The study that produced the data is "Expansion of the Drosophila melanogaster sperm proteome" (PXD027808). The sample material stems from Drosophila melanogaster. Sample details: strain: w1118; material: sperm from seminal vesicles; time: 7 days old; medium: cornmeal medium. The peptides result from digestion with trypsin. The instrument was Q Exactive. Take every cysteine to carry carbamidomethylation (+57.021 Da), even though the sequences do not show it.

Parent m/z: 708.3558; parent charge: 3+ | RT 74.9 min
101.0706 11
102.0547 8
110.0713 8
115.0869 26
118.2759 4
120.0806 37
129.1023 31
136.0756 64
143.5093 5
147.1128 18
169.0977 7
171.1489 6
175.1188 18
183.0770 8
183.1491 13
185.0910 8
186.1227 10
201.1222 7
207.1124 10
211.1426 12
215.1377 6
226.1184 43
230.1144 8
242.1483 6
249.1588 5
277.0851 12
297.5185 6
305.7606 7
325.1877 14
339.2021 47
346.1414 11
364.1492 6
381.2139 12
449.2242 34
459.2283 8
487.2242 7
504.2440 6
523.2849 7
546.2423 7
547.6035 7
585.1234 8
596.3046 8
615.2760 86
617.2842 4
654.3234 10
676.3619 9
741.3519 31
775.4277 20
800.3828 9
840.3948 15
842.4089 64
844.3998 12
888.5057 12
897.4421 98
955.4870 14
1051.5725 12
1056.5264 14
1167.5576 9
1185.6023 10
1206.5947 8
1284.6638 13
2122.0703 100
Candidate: M(ox)EPLQPQVQTLTSMAAYAK (confident, 99%)
Monoisotopic mass: 2122.0439 Da
Matched intensity: 44%
Cleavages seen: 12 of 18
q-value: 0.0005
Protein: Dynein heavy chain at 62B (Dhc62B, Q7KVA7)
Measured neutral mass: 2122.046 Da
Order not fixed by the main ion series: M1-E2, P3-L4, P6-Q7, V8-Q9, Y17-A18
Ion assignments: 101.0706 (Imm-Q), 102.0547 (Imm-E), 129.1023 (y1-H2O), 136.0756 (Imm-Y), 147.1128 (y1), 201.1222 (y2-NH3), 277.0851 (b2), 325.1877 (int(PQV)), 339.2021 (int(PLQ)), 346.1414 (a3), 381.2139 (y3), 459.2283 (a4), 487.2242 (b4), 523.2849 (y5), 615.2760 (b5), 654.3234 (y6), 741.3519 (y7), 840.3948 (b7), 842.4089 (y8), 955.4870 (y9), 1056.5264 (y10), 1167.5576 (y11-NH3)